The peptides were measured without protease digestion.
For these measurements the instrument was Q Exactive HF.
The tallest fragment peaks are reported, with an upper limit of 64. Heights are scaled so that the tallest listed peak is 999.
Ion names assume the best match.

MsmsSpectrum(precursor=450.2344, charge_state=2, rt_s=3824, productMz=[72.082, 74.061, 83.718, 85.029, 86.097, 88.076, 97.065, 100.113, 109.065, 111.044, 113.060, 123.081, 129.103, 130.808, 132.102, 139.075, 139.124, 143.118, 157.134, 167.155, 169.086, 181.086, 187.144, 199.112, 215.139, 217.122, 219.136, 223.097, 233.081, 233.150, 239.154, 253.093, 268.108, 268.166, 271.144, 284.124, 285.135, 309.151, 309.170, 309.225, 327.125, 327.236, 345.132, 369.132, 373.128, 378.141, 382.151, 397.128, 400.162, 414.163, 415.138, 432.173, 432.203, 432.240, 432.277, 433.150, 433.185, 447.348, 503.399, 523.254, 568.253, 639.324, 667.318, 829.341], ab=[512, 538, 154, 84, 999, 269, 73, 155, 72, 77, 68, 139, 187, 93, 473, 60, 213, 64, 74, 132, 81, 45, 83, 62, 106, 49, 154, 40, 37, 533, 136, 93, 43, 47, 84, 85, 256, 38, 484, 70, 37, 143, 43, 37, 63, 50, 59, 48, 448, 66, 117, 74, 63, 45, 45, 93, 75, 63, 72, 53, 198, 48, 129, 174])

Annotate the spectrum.
y1	132.102
y2	233.150
b2	285.135
b3	400.162
b5	568.253
b6	667.318
y2-18	215.139
b3-18	382.151
a6	639.324
internal HD	253.093
internal PAV	268.166
internal DPA	284.124
immonium V	72.082
immonium T	74.061
immonium L/I	86.097

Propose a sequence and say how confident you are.
FHDPAVTL - 99%

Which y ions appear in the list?
y1 and y2.

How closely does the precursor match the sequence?
The mass error is -0.7 ppm, as the calculated m/z is 450.2347.

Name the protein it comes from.
Pantetheinase (VNN1, O95497), residues 216 to 223.

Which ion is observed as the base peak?
For m/z 86.097, the assignment is immonium L/I: the immonium ion of leucine or isoleucine.